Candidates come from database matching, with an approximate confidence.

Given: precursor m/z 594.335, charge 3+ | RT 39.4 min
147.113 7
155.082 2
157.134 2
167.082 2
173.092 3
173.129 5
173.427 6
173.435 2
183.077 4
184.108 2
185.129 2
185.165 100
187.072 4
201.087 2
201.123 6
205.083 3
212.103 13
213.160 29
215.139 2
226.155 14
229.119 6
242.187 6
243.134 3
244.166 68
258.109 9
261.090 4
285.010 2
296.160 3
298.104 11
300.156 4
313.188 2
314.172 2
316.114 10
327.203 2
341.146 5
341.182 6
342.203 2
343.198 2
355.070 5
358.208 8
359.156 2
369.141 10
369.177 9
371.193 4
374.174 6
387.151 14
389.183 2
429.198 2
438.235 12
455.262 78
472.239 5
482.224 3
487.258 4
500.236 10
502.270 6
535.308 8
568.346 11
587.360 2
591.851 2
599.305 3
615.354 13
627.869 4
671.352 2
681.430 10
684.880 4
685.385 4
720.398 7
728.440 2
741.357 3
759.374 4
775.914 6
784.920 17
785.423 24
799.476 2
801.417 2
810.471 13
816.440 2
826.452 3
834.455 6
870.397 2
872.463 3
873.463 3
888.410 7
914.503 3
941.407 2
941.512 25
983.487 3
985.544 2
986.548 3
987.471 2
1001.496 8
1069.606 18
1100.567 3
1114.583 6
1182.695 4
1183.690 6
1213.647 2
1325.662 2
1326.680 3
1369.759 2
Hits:
1) LVEADALKMEIIPNPK: 0.99
Modifications: none | Formula: C80H137N19O24S | Cleavages seen: 14 of 15 | Source protein: UTP--glucose-1-phosphate uridylyltransferase (BVRB_4g096640, A0A0J8BDJ4) | Species: Beta vulgaris | Measured neutral mass: 1779.983 Da
Assigned peaks:
mz,ion
147.11,y1
157.13,internal AL-CO
173.09,internal EA-CO
183.08,internal EA-H2O
184.11,internal PN-CO
185.13,internal AL
185.17,a2
187.07,internal AD
201.09,internal EA
201.12,internal VE-CO
212.10,internal PN
213.16,b2
215.14,internal EI-CO
226.16,y2-H2O
229.12,internal VE
242.19,internal LK
243.13,internal EI
244.17,y2
258.11,internal ADA
261.09,internal ME
298.10,internal EAD-H2O
300.16,internal VEA
316.11,internal EAD
341.18,y3-NH3
342.20,b3
358.21,y3
371.19,internal ADAL
374.17,internal MEI
387.15,internal EADA
389.18,internal KME
438.24,y4-NH3
455.26,y4
487.26,internal MEII
502.27,internal LKME
535.31,y9^2
568.35,y5
591.85,y10^2
599.31,b6
681.43,y6
684.88,y12^2
685.39,y12^2 iso1
720.40,y13^2
775.91,y14-H2O^2
784.92,y14^2
785.42,y14^2 iso1
810.47,y7
834.46,y15^2
941.51,y8
1069.61,y9
1100.57,b10
1182.70,y10
1183.69,y10 iso1
1213.65,b11

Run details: For digestion, trypsin was used. How were the spectra acquired? On Orbitrap Fusion, using HCD.